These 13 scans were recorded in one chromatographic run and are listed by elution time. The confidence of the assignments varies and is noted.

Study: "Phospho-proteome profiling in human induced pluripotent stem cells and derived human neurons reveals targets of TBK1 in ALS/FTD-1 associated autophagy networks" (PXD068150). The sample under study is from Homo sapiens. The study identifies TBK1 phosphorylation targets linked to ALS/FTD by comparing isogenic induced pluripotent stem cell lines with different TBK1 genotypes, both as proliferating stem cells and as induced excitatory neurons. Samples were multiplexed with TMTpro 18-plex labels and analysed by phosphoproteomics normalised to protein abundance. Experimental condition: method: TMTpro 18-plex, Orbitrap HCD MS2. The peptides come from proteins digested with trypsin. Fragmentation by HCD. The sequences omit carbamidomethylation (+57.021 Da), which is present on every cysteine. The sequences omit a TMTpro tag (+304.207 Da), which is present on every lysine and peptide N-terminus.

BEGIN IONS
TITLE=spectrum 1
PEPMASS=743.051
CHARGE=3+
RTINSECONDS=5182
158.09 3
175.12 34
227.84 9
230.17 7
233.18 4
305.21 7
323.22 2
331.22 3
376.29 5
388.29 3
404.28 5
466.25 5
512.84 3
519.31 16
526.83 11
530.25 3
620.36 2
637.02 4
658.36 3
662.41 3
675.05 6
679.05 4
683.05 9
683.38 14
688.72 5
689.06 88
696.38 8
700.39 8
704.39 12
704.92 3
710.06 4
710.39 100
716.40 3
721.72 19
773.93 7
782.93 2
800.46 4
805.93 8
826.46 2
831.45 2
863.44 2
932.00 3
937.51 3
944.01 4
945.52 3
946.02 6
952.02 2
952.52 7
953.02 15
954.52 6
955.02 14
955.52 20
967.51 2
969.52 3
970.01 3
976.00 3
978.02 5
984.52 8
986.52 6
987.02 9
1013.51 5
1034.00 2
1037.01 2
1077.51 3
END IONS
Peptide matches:
  VDTKPSATSSS(ph)M(ox)RR (confidence 35%)
  VDTKPSATSS(ph)SM(ox)RR (confidence 30%)
  VDTKPSATS(ph)SSM(ox)RR (confidence 25%)
Neutral mass: 2226.131 Da
Ion assignments for the leading candidate: 710.39 (prec-H3PO4(3+)) | 175.12 (y1) | 721.72 (prec-CH4SO(3+)) | 519.31 (b2) | 526.83 (b4(2+)) | 805.93 (y12-H3PO4(2+)) | 305.21 (tag ion) | 404.28 (b1) | 978.02 (b13-H3PO4(2+)) | 376.29 (a1) | 158.09 (y1-NH3) | 331.22 (y2) | 1077.51 (y10-H3PO4) | 704.92 (b8(2+)) | 620.36 (b3) | 826.46 (b11-H3PO4(2+)) | 863.44 (y13-H3PO4(2+))

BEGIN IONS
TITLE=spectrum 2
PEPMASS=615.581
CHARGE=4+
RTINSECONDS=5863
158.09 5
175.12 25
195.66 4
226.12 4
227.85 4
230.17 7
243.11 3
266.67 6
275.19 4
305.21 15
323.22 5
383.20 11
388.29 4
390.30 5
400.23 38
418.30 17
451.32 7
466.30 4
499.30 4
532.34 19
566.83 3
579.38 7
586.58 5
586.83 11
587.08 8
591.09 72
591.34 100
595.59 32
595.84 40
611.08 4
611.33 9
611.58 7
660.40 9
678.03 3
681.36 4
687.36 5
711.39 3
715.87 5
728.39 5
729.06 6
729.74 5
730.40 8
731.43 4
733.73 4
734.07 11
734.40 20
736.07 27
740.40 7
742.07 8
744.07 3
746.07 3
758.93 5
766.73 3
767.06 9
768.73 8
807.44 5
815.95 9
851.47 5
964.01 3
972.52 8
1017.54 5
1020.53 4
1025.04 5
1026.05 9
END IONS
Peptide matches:
  LNQANSSGRES(ph)KVPGAR (confidence 65%)
  LNQANS(ph)SGRESKVPGAR (confidence 20%)
  LNQANSS(ph)GRESKVPGAR (confidence 15%)
Neutral mass: 2458.295 Da
Ion assignments for the leading candidate: 591.34 (prec-H3PO4(4+) M+1) | 591.09 (prec-H3PO4(4+)) | 400.23 (y4) | 175.12 (y1) | 532.34 (b2) | 418.30 (b1) | 305.21 (tag ion) | 383.20 (y4-NH3) | 611.33 (prec-NH3(4+)) | 660.40 (b3) | 815.95 (y13-H3PO4(2+)) | 972.52 (y16-H3PO4(2+)) | 611.58 (prec-NH3(4+) M+1) | 715.87 (b11-H3PO4(2+)) | 851.47 (y14-H3PO4(2+)) | 687.36 (b13(3+)) | 390.30 (a1) | 758.93 (y12-H3PO4(2+)) | 158.09 (y1-NH3) | 226.12 (PGA internal) | 499.30 (y5) | 466.30 (y6(2+)) | 731.43 (b4) | 611.08 (prec-H2O(4+)) | 681.36 (b10(2+))

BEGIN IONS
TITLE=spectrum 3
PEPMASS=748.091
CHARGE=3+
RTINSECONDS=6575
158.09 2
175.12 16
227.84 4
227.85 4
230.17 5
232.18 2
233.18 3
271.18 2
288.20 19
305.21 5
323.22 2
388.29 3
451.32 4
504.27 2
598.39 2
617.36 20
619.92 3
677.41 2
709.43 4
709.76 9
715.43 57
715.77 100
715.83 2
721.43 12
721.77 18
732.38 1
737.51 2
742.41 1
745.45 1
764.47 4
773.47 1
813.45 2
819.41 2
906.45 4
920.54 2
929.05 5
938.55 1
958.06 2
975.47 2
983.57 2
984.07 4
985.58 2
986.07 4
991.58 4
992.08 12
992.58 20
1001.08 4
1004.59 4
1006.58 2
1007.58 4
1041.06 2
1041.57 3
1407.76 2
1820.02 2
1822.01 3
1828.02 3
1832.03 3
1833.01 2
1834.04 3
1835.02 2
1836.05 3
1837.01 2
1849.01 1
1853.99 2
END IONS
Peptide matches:
  KKS(ph)SSDLSEIR (confidence 99%)
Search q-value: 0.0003
Neutral mass: 2241.251 Da
Order taken from the database: K2-S3, S8-E9
Ion assignments: 715.77 (prec-H3PO4(3+) M+1) | 715.43 (prec-H3PO4(3+)) | 617.36 (y5) | 288.20 (y2) | 175.12 (y1) | 305.21 (tag ion) | 929.05 (b9-H3PO4(2+)) | 906.45 (y8) | 764.47 (b6-H3PO4(2+)) | 986.07 (b10-H3PO4(2+) M+1) | 619.92 (b3-H3PO4(2+)) | 158.09 (y1-NH3) | 985.58 (b10-H3PO4(2+)) | 271.18 (y2-NH3) | 975.47 (y9-H3PO4) | 504.27 (y4) | 819.41 (y7) | 813.45 (b6(2+)) | 1407.76 (y10-H3PO4) | 737.51 (b1) | 742.41 (prec-NH3(3+)) | 732.38 (y6)

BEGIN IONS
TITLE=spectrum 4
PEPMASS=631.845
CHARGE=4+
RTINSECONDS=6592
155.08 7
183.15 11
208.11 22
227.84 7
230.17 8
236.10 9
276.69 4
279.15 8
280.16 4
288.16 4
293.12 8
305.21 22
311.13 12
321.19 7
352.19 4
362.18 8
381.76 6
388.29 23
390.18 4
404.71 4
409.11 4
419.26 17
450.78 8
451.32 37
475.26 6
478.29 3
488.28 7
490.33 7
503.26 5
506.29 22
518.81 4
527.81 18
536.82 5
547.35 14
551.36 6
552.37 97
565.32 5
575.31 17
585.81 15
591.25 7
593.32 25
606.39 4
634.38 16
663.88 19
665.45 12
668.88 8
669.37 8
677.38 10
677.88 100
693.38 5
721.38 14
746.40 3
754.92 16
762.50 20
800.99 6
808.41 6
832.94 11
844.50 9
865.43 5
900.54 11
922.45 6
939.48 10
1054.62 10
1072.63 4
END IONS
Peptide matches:
  NSSQSGGKPGSS(ph)PITK (confidence 80%)
  NSSQSGGKPGS(ph)SPITK (confidence 15%)
Neutral mass: 2523.351 Da
Ion assignments for the leading candidate: 677.88 (b8(2+)) | 552.37 (y2) | 451.32 (y1) | 593.32 (b3) | 506.29 (b2) | 305.21 (tag ion) | 762.50 (y4) | 575.31 (b3-H2O) | 419.26 (b1) | 634.38 (SGGK internal) | 754.92 (b10(2+)) | 585.81 (y8(2+)) | 721.38 (b4) | 547.35 (GGK internal) | 665.45 (y3) | 832.94 (b12-H3PO4(2+)) | 668.88 (b8-H2O(2+)) | 669.37 (b8-NH3(2+)) | 155.08 (PG internal) | 488.28 (b2-H2O) | 490.33 (GK internal) | 808.41 (b5) | 922.45 (b7) | 381.76 (y4(2+)) | 565.32 (a3) | 865.43 (b6) | 536.82 (y8-H3PO4(2+)) | 693.38 (a4) | 1072.63 (y8-H3PO4) | 276.69 (y2(2+)) | 409.11 (PGSS(ph) internal) | 746.40 (b10-NH3(2+)) | 478.29 (a2)

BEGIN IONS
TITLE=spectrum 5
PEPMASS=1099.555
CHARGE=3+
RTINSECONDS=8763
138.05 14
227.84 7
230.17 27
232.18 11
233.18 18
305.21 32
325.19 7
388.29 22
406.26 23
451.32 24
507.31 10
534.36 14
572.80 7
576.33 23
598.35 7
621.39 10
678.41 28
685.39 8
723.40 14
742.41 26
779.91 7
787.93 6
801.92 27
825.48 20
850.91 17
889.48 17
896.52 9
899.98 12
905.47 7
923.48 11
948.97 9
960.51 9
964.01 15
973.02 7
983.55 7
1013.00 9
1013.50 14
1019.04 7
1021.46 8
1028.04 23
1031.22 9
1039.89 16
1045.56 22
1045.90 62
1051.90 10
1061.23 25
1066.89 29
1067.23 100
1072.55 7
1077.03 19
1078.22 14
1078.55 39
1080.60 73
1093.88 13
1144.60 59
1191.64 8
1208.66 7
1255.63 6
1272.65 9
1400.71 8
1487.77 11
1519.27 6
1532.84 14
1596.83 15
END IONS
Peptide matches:
  TTS(ph)FAESCKPVQQPSAFGSM(ox)K (confidence 98%)
Neutral mass: 3295.643 Da
Order taken from the database: S3-E6, S7-K9, P10-V11, P14-S15
Ion assignments: 1067.23 (prec-H3PO4(3+) M+1) | 1080.60 (y8-CH4SO) | 1144.60 (y8) | 1078.55 (prec-CH4SO(3+) M+1) | 305.21 (tag ion) | 1066.89 (prec-H3PO4(3+)) | 678.41 (y4-CH4SO) | 801.92 (b9-H3PO4(2+)) | 742.41 (y4) | 451.32 (y1) | 576.33 (b3-H3PO4) | 1028.04 (b13-H3PO4(2+)) | 406.26 (b1) | 825.48 (y5-CH4SO) | 1077.03 (b13(2+)) | 889.48 (y5) | 850.91 (b9(2+)) | 964.01 (b12-H3PO4(2+)) | 1596.83 (y12) | 1078.22 (prec-CH4SO(3+)) | 1532.84 (y12-CH4SO) | 723.40 (b4-H3PO4) | 534.36 (y2-CH4SO) | 1013.50 (b12(2+) M+1) | 1093.88 (prec-NH3(3+)) | 899.98 (b11-H3PO4(2+)) | 923.48 (b6-H3PO4) | 621.39 (y3-CH4SO) | 507.31 (b2) | 960.51 (y6) | 896.52 (y6-CH4SO) | 1272.65 (y9) | 1013.00 (b12(2+)) | 948.97 (b11(2+)) | 1021.46 (b6) | 1400.71 (y10) | 685.39 (y3) | 1208.66 (y9-CH4SO) | 983.55 (y7-CH4SO) | 598.35 (y2) | 572.80 (y8(2+)) | 325.19 (PVQ internal) | 1255.63 (y9-NH3)

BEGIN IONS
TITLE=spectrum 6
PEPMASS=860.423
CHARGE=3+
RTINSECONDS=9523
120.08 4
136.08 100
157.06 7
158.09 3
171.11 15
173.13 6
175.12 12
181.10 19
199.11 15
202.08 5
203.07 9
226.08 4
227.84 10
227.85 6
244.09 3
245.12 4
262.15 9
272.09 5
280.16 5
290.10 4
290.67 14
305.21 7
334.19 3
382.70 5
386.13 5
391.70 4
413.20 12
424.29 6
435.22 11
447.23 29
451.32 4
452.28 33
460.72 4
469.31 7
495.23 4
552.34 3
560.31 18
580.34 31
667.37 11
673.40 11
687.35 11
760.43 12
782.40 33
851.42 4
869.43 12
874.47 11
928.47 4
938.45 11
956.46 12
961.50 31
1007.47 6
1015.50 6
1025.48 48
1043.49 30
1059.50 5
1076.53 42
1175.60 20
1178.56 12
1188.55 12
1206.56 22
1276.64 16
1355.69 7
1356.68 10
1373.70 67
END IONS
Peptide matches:
  FQSDSSSYPTVDSNSLLGQSR (confidence 99%)
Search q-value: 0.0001
Neutral mass: 2578.247 Da
Order taken from the database: G18-Q19
Ion assignments: 136.08 (imm Y) | 1373.70 (y13) | 1025.48 (b7-H2O) | 1076.53 (y10) | 782.40 (b4) | 452.28 (b1) | 580.34 (b2) | 961.50 (y9) | 1043.49 (b7) | 447.23 (y4) | 1206.56 (b8) | 1175.60 (y11) | 181.10 (PT-H2O internal) | 560.31 (y5) | 1276.64 (y12) | 199.11 (PT internal) | 171.11 (LG internal) | 175.12 (y1) | 1188.55 (b8-H2O) | 413.20 (PTVD internal) | 869.43 (b5) | 1178.56 (a8) | 956.46 (b6) | 760.43 (y7) | 874.47 (y8) | 687.35 (y13(2+)) | 667.37 (b3) | 938.45 (b6-H2O) | 673.40 (y6) | 1356.68 (y13-H2O M+1) | 262.15 (y2) | 203.07 (SD internal) | 1355.69 (y13-H2O) | 305.21 (tag ion) | 424.29 (a1) | 1015.50 (a7) | 272.09 (SDS-H2O internal) | 1059.50 (y10-NH3) | 202.08 (SN internal) | 245.12 (y2-NH3) | 928.47 (a6) | 851.42 (b5-H2O) | 290.10 (SDS internal) | 120.08 (imm F) | 552.34 (a2) | 158.09 (y1-NH3)

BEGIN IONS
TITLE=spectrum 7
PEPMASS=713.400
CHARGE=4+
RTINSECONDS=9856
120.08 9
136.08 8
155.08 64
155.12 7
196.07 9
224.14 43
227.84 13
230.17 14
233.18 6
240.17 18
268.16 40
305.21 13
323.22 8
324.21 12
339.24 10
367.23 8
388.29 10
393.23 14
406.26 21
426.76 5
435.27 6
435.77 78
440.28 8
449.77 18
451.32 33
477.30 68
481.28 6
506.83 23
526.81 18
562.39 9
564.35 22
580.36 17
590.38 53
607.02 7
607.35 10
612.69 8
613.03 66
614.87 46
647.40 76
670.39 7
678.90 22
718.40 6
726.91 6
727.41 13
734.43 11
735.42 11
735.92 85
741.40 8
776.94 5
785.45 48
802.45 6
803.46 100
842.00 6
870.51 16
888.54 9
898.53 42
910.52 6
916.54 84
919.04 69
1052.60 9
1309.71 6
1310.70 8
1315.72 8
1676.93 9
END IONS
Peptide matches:
  TALGSS(ph)LPGLVNQTDKEK (confidence 90%)
  TALGS(ph)SLPGLVNQTDKEK (confidence 10%)
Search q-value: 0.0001
Neutral mass: 2849.571 Da
Order taken from the database: S6-L7
Ion assignments for the leading candidate: 803.46 (b6-H3PO4) | 735.92 (y7(2+)) | 916.54 (b7-H3PO4) | 647.40 (b4) | 919.04 (y11(2+)) | 477.30 (b2) | 613.03 (y11(3+)) | 155.08 (PG internal) | 590.38 (b3) | 785.45 (y8(2+)) | 614.87 (y5(2+)) | 268.16 (LPG internal) | 451.32 (y1) | 506.83 (y3(2+)) | 564.35 (y4(2+)) | 678.90 (y6(2+)) | 406.26 (b1) | 580.36 (y2) | 870.51 (y10(2+)) | 727.41 (y7-NH3(2+)) | 305.21 (tag ion) | 734.43 (b5) | 562.39 (a3) | 367.23 (PGLV internal) | 670.39 (y6-NH3(2+)) | 910.52 (y11-NH3(2+)) | 726.91 (y7-H2O(2+)) | 481.28 (PGLVN internal) | 842.00 (y9(2+)) | 776.94 (y8-NH3(2+))

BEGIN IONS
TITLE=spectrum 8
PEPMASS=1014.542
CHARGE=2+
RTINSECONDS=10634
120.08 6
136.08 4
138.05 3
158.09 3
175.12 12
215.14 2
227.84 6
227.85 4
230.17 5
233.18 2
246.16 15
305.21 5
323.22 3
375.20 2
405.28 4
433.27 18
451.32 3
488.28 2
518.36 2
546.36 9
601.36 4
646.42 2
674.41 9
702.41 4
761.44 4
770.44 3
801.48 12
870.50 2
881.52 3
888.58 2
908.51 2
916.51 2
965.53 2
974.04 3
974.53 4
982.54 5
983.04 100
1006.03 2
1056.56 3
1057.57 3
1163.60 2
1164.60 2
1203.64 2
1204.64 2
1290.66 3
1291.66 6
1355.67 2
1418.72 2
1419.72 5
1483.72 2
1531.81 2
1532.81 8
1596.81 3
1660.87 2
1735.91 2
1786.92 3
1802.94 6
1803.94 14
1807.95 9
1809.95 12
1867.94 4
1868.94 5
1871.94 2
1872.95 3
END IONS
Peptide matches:
  QLQSFGM(ox)DVTLLEAR (confidence 99%)
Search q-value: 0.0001
Neutral mass: 2027.069 Da
Order taken from the database: none
Ion assignments: 433.27 (b1) | 246.16 (y2) | 801.48 (y7) | 175.12 (y1) | 546.36 (b2) | 674.41 (b3) | 120.08 (imm F) | 305.21 (tag ion) | 982.54 (prec-CH4SO(2+)) | 761.44 (b4) | 405.28 (a1) | 601.36 (y5) | 702.41 (y6) | 158.09 (y1-NH3) | 1057.57 (y10-CH4SO M+1) | 1056.56 (y10-CH4SO) | 1290.66 (y12-CH4SO) | 488.28 (y4) | 916.51 (y8) | 375.20 (y3) | 1204.64 (y11-CH4SO M+1) | 1164.60 (b8-CH4SO M+1) | 1203.64 (y11-CH4SO) | 908.51 (b5) | 1531.81 (y14-CH4SO) | 646.42 (a3) | 518.36 (a2) | 1418.72 (y13-CH4SO) | 965.53 (b6) | 1163.60 (b8-CH4SO)

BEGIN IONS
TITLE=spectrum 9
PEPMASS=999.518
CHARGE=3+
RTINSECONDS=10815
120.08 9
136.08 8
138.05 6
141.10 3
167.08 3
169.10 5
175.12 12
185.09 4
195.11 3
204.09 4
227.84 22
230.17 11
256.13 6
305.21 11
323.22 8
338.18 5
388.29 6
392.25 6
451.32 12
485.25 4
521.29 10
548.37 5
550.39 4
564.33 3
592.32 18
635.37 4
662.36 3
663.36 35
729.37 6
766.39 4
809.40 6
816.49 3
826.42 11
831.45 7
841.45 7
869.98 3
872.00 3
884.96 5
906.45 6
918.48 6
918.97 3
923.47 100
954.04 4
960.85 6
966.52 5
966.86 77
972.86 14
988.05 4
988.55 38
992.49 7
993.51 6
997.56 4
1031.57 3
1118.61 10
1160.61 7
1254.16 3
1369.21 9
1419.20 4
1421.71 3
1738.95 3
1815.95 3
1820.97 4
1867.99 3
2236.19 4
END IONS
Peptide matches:
  SEAAPASLEGGSLKS(ph)PPPFFYR (confidence 99%)
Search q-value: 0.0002
Neutral mass: 2995.532 Da
Order taken from the database: P5-A6, G10-K14, P18-F19
Ion assignments: 923.47 (y7) | 966.86 (prec-H3PO4(3+)) | 988.55 (b15-H3PO4(2+)) | 663.36 (b4) | 592.32 (b3) | 175.12 (y1) | 826.42 (y6) | 305.21 (tag ion) | 521.29 (b2) | 1118.61 (y18-H3PO4(2+)) | 120.08 (imm F) | 136.08 (imm Y) | 992.49 (y8-H3PO4) | 1160.61 (b9) | 831.45 (b6) | 256.13 (PAS internal) | 809.40 (y6-NH3) | 918.48 (b7) | 729.37 (y5) | 906.45 (y7-NH3) | 392.25 (b1) | 993.51 (prec-H2O(3+)) | 169.10 (AP internal) | 338.18 (y2) | 954.04 (b14(2+)) | 635.37 (a4) | 485.25 (y3) | 2236.19 (y18-H3PO4) | 141.10 (AP-CO internal) | 195.11 (PP internal) | 564.33 (a3) | 869.98 (y13-H3PO4(2+)) | 1738.95 (y13-H3PO4) | 1867.99 (y14-H3PO4) | 918.97 (y13(2+)) | 1254.16 (y21-H3PO4(2+)) | 1031.57 (b8)

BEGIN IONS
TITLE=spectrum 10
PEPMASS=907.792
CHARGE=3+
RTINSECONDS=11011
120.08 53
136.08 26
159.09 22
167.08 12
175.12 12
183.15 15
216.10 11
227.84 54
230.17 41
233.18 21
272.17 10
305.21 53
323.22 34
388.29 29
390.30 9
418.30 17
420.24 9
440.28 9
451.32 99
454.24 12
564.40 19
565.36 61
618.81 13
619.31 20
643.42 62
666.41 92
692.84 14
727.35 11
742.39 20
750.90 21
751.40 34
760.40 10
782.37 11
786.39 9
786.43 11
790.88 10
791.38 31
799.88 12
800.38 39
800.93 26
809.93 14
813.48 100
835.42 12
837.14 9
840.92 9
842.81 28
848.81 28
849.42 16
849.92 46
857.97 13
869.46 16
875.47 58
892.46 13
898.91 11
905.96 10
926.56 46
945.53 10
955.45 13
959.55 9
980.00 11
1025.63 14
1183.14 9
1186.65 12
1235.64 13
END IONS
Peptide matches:
  LRS(ph)PS(ph)QGGSFSQVIFTNK (confidence 80%)
  LRS(ph)PSQGGS(ph)FSQVIFTNK (confidence 15%)
Neutral mass: 2720.354 Da
Ion assignments for the leading candidate: 813.48 (y4) | 451.32 (y1) | 666.41 (y3) | 643.42 (b3-H3PO4) | 565.36 (y2) | 120.08 (imm F) | 305.21 (tag ion) | 926.56 (y5) | 619.31 (b9-H3PO4(2+) M+1) | 418.30 (b1) | 849.42 (b13-H3PO4(2+)) | 1025.63 (y6) | 618.81 (b9-H3PO4(2+)) | 799.88 (b12-H3PO4(2+)) | 454.24 (b5-H3PO4(2+)) | 786.43 (y12-NH3(2+)) | 905.96 (b14-H3PO4(2+)) | 390.30 (a1)

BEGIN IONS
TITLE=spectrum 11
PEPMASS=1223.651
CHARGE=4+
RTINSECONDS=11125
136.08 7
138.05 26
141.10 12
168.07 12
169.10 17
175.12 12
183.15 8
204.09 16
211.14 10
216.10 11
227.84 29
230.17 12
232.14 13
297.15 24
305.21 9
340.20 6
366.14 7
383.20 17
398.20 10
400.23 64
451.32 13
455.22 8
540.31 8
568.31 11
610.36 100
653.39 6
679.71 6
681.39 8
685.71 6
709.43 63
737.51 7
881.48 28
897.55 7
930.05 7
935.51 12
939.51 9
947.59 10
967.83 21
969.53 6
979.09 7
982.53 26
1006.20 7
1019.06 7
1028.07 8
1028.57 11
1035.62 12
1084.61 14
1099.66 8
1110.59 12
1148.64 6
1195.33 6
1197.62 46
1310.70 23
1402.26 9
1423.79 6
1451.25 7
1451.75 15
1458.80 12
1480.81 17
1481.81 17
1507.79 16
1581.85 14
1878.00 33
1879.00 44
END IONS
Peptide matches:
  KKS(ph)M(ox)EELTVIQCTSQELPAQTGLLSQTGDVPLPAGR (confidence 60%)
  KKSM(ox)EELT(ph)VIQCTSQELPAQTGLLSQTGDVPLPAGR (confidence 35%)
Neutral mass: 4890.575 Da
Ion assignments for the leading candidate: 610.36 (y6) | 400.23 (y4) | 709.43 (y7) | 1197.62 (y12) | 1879.00 (y19 M+1) | 1878.00 (y19) | 881.48 (y9) | 982.53 (y10) | 297.15 (PAQ internal) | 1310.70 (y13) | 967.83 (b16(3+)) | 1481.81 (y15 M+1) | 383.20 (y4-NH3) | 169.10 (PA internal) | 1480.81 (y15) | 1507.79 (b17(2+)) | 1451.75 (b16(2+) M+1) | 1084.61 (b10(2+)) | 1581.85 (y16) | 232.14 (y2) | 1458.80 (b17-H3PO4(2+)) | 1110.59 (y11) | 175.12 (y1) | 1035.62 (b10-H3PO4(2+)) | 141.10 (PA-CO internal) | 1028.57 (b9(2+) M+1) | 216.10 (SQ internal) | 568.31 (PAQTGL internal) | 211.14 (LP internal) | 398.20 (PAQT internal) | 1402.26 (b16-H3PO4(2+)) | 939.51 (y19(2+)) | 305.21 (tag ion) | 183.15 (LP-CO internal) | 455.22 (PAQTG internal) | 1028.07 (b9(2+)) | 1099.66 (b11-H3PO4(2+)) | 979.09 (b9-H3PO4(2+)) | 1019.06 (b9-H2O(2+)) | 1451.25 (b16(2+)) | 737.51 (b1) | 1148.64 (b11(2+)) | 969.53 (b8-H2O(2+)) | 1423.79 (y14) | 685.71 (b9(3+))

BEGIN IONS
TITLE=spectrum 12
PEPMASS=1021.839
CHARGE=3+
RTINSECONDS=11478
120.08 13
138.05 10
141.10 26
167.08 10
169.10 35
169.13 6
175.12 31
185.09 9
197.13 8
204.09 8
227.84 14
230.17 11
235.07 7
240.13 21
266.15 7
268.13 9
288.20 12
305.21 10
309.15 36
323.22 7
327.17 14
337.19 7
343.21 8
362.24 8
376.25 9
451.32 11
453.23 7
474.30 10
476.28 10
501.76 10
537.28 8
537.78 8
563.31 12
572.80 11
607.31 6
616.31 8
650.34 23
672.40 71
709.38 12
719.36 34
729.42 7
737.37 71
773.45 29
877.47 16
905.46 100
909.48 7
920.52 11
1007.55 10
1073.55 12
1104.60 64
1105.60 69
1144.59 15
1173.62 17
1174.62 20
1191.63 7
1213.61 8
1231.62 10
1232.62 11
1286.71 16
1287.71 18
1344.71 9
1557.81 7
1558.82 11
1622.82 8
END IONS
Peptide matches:
  GNSSSPAPAASITSM(ox)LS(ph)PSFTPTSVIR (confidence 85%)
  GNSSSPAPAASITS(ph)M(ox)LSPSFTPTSVIR (confidence 10%)
Neutral mass: 3062.495 Da
Order taken from the database: P6-A7, P8-A9, T13-S17, P22-T23, S24-V25
Ion assignments for the leading candidate: 905.46 (b7) | 672.40 (y6) | 737.37 (b5) | 1105.60 (y10 M+1) | 1104.60 (y10) | 169.10 (PA internal) | 719.36 (b5-H2O) | 175.12 (y1) | 773.45 (y7) | 141.10 (PA-CO internal) | 650.34 (b4) | 240.13 (APA internal) | 1174.62 (y11-H3PO4 M+1) | 1287.71 (y12-H3PO4 M+1) | 1173.62 (y11-H3PO4) | 1286.71 (y12-H3PO4) | 877.47 (a7) | 1144.59 (b10) | 327.17 (PAAS internal) | 120.08 (imm F) | 563.31 (b3) | 1073.55 (b9) | 709.38 (a5) | 288.20 (y2) | 1232.62 (b11 M+1) | 920.52 (y8) | 476.28 (b2) | 1231.62 (b11) | 1007.55 (y9) | 474.30 (y4) | 167.08 (SP-H2O internal) | 305.21 (tag ion) | 1344.71 (b12) | 185.09 (SP internal) | 1213.61 (b11-H2O) | 362.24 (b1) | 337.19 (PAPA internal) | 266.15 (PAP internal) | 235.07 (SM(ox) internal)

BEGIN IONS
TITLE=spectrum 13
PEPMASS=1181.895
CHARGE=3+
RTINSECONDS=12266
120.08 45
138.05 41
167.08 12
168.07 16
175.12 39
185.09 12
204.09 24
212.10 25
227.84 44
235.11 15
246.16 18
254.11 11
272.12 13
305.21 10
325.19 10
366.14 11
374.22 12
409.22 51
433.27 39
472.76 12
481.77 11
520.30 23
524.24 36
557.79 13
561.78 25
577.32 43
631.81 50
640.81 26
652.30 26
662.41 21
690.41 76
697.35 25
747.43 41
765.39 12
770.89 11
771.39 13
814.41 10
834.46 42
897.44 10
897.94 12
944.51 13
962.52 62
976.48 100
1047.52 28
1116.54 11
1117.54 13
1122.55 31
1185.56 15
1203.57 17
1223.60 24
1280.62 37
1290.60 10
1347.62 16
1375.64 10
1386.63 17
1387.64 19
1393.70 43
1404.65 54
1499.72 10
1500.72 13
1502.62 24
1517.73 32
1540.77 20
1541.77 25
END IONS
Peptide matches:
  QSGLGSQCTGLFSTTVLGGSSS(ph)APNLQDYAR (confidence 85%)
  QSGLGSQCTGLFSTTVLGGSS(ph)SAPNLQDYAR (confidence 10%)
Neutral mass: 3542.663 Da
Order taken from the database: S13-L17, G18-S22, P24-N25
Ion assignments for the leading candidate: 976.48 (y8) | 690.41 (b4) | 962.52 (b7) | 1404.65 (y14-H3PO4) | 409.22 (y3) | 120.08 (imm F) | 577.32 (b3) | 1393.70 (b11) | 834.46 (b6) | 747.43 (b5) | 433.27 (b1) | 175.12 (y1) | 1280.62 (b10) | 524.24 (y4) | 1517.73 (y15-H3PO4) | 1122.55 (b8) | 1047.52 (y9) | 652.30 (y5) | 212.10 (PN internal) | 1541.77 (b12 M+1) | 1502.62 (y14) | 1223.60 (b9) | 520.30 (b2) | 662.41 (a4) | 1540.77 (b12) | 246.16 (y2) | 1203.57 (y11-H3PO4) | 1347.62 (y13-H3PO4) | 235.11 (FS internal) | 944.51 (b7-H2O) | 1117.54 (y10-H3PO4 M+1) | 765.39 (y6) | 1116.54 (y10-H3PO4) | 254.11 (y4-NH3(2+)) | 325.19 (PNL internal) | 305.21 (tag ion) | 1290.60 (y12-H3PO4)